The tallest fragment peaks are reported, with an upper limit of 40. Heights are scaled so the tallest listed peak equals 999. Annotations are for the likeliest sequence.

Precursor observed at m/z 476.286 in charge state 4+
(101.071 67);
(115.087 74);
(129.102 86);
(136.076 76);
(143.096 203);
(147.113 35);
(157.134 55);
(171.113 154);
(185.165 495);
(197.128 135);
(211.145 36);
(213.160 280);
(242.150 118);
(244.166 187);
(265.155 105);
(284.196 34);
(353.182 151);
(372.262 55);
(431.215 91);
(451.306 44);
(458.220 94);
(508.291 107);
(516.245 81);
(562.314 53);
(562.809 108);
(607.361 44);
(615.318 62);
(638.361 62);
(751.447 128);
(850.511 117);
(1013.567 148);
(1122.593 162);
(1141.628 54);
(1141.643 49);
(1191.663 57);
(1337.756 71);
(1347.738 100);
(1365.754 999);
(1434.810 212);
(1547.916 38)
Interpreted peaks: y1 +K = 147.113; y2 +P = 244.166; y3 +K = 372.262; y5 +EH = 638.361; y6 +L = 751.447; y7 +V = 850.511; y8 +Y = 1013.567; y9 +Q = 1141.643; y11 +T[Dehydrated]I = 1337.756; y12 +P = 1434.810; b2 +IV = 213.160; b3 +A = 284.196; y1-H2O = 129.102; y9-H2O²⁺ = 562.314; y9-NH3²⁺ = 562.809; a2 = 185.165; internal VA = 171.113; internal T[Dehydrated]I = 197.128; internal LP = 211.145; internal IQ = 242.150; internal LEHK = 508.291; immonium Q = 101.071; immonium Y = 136.076
Call: IVAALPT[Dehydrated]IQYVLEHKPK
Confidence in the match: good
Formula: C91H148N22O22; Theoretical neutral mass: 1901.1139 Da; Explained intensity: 54%; Cleavages seen: 12 of 16; Observed mass: 1901.115 Da

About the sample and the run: The protease used was trypsin.